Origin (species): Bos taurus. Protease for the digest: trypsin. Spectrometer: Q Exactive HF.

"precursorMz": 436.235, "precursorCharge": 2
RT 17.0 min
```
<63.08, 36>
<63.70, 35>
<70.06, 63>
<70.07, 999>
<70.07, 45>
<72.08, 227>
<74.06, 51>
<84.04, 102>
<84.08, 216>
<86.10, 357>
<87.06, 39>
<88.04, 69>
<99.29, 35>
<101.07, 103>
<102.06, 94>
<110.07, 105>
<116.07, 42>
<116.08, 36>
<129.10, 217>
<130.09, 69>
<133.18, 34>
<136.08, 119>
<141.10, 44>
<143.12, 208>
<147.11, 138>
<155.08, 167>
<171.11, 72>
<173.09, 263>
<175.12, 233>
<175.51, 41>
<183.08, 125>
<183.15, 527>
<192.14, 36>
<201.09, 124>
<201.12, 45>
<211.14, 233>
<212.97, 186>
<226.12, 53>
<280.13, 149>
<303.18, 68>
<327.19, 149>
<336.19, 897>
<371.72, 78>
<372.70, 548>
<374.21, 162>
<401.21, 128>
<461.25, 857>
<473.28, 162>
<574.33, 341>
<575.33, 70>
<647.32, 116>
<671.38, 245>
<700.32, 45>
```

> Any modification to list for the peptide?
No, nothing to report.

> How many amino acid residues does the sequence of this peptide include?
8 amino acid residues.

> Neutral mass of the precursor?
Neutral mass = 2 × (m/z − 1.00728) = 870.455 Da.

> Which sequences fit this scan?
EAPLSAQR
Probability correct: 0.99
Alternatives: none close

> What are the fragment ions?
y1 +R = 175.12; y2 +Q = 303.18; y3 +A = 374.21; y4 +S = 461.25; y5 +L = 574.33; y6 +P = 671.38; y6²⁺ = 336.19; y7²⁺ +A = 371.72; b2 +EA = 201.09; y6-H2O²⁺ = 327.19; b2-H2O = 183.08; b3-H2O = 280.13; a1 = 102.06; a2 = 173.09; internal PL-CO = 183.15; internal LS = 201.12; internal PL = 211.14; immonium P = 70.07; immonium E-H2O = 84.04; immonium L/I = 86.10; immonium Q = 101.07

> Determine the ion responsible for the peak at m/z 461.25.
Peak at m/z 461.25, assigned y4: the last 4 residues (SAQR), charge 1+.

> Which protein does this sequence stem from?
Protein O-glucosyltransferase 3 (POGLUT3, A0AAA9S5U9), residues 24 to 31.